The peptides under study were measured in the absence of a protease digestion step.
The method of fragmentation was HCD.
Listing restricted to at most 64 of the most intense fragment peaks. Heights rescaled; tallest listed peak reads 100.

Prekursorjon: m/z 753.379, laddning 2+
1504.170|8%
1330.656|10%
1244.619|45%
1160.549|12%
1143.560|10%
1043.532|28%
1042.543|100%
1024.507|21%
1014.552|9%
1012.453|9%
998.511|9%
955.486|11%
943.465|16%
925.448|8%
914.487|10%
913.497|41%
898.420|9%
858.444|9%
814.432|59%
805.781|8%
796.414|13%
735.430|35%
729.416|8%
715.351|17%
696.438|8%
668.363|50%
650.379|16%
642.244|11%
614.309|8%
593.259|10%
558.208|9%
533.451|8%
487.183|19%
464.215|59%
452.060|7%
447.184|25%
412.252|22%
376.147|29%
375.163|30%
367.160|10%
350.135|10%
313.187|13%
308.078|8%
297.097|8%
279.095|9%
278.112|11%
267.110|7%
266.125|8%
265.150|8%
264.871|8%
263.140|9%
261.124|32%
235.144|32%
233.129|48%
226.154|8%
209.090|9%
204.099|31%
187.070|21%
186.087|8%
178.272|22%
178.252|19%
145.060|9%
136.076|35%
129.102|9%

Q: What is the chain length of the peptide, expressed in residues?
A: Its length is 14 residues.

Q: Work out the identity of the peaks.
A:
204.10 y2
367.16 y3
464.22 y4
593.26 y5
313.19 b3
412.25 b4
614.31 b6
715.35 b7
814.43 b8
913.50 b9
1042.54 b10
186.09 y2-H2O
187.07 y2-NH3
350.14 y3-NH3
447.18 y4-NH3
796.41 b8-H2O
1014.55 a10
375.16 int PYN
136.08 Y immonium

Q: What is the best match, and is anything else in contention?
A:
1. SPKVSDTVVEPYNA (secure)

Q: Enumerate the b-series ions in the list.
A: b3, b4, b6, b7, b8, b9 and b10.

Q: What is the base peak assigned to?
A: Ion: b10. m/z: 1042.543. Corresponds to the first 10 residues (SPKVSDTVVE), charge 1+.

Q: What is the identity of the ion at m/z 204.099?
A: Ion y2 is the peak at m/z 204.099: the last 2 residues (NA), charge 1+.

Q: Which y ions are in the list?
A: y2, y3, y4 and y5.